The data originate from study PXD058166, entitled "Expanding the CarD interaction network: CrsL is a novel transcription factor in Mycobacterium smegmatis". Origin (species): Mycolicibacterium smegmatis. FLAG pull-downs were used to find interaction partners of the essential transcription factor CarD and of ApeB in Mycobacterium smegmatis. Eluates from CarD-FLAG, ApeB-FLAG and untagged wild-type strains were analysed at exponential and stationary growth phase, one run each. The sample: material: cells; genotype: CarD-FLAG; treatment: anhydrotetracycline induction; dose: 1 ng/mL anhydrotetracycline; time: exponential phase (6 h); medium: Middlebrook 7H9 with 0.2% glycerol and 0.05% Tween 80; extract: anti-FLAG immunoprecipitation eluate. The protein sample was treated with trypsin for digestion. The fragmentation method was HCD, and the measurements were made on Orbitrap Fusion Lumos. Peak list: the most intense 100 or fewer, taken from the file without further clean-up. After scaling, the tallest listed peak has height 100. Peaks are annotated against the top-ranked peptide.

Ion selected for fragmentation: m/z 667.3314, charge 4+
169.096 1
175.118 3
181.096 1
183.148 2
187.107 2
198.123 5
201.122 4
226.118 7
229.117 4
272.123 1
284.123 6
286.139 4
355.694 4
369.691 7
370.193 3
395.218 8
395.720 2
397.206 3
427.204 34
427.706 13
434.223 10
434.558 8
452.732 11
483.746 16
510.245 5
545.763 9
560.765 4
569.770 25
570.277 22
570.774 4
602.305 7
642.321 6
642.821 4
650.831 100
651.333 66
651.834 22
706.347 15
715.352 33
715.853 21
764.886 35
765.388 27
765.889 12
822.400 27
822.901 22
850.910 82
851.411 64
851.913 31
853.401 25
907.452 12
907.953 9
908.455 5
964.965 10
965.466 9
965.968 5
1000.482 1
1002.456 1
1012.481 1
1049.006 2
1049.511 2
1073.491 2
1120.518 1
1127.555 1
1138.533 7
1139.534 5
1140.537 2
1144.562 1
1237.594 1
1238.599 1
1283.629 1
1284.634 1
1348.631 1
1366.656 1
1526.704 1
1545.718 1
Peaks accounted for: 175.118 -> y1, 395.218 -> y7^2+, 452.732 -> y8^2+, 510.245 -> y9^2+, 545.763 -> y10^2+, 602.305 -> y11^2+, 650.831 -> y12^2+, 434.223 -> y12^3+, 715.352 -> y13^2+, 764.886 -> y14^2+, 822.400 -> y15^2+, 850.910 -> y16^2+, 907.452 -> y17^2+, 964.965 -> y18^2+, 1000.482 -> y19^2+, 1049.006 -> y20^2+, 226.118 -> b2, 369.691 -> b7^2+, 853.401 -> b8, 427.204 -> b8^2+, 483.746 -> b9^2+, 1138.533 -> b11, 569.770 -> b11^2+, 1237.594 -> b12, 1002.456 -> y9-17, 1073.491 -> y10-17, 1283.629 -> y12-17, 642.321 -> y12-17^2+, 706.347 -> y13-18^2+, 169.096 -> b3-17^2+, 1120.518 -> b11-18, 560.765 -> b11-18^2+, 1348.631 -> b13-18, 198.123 -> a2, 201.122 -> int(DL-28), 229.117 -> int(DL), 272.123 -> int(GDV), 284.123 -> int(DPA), 286.139 -> int(DLG), 397.206 -> int(PADL), 370.193 -> b7^2+ isotope, 395.720 -> y7^2+ isotope, 427.706 -> b8^2+ isotope, 434.558 -> y12^3+ isotope, 570.277 -> b11^2+ isotope, 570.774 -> b11^2+ 2nd isotope, 642.821 -> y12-17^2+ isotope, 651.333 -> y12^2+ isotope, 651.834 -> y12^2+ 2nd isotope, 715.853 -> y13^2+ isotope, 765.388 -> y14^2+ isotope, 765.889 -> y14^2+ 2nd isotope, 822.901 -> y15^2+ isotope, 851.411 -> y16^2+ isotope, 851.913 -> y16^2+ 2nd isotope, 907.953 -> y17^2+ isotope, 908.455 -> y17^2+ 2nd isotope, 965.466 -> y18^2+ isotope, 965.968 -> y18^2+ 2nd isotope, 1049.511 -> y20^2+ isotope, 1139.534 -> b11 isotope, 1140.537 -> b11 2nd isotope, 1238.599 -> b12 isotope, 1284.634 -> y12-17 isotope
Best hit: [Carbamidomethyl]-PAKTDPADLGDVEPLADDTASQARR
ID confidence: moderate
Neutral mass: 2665.296 Da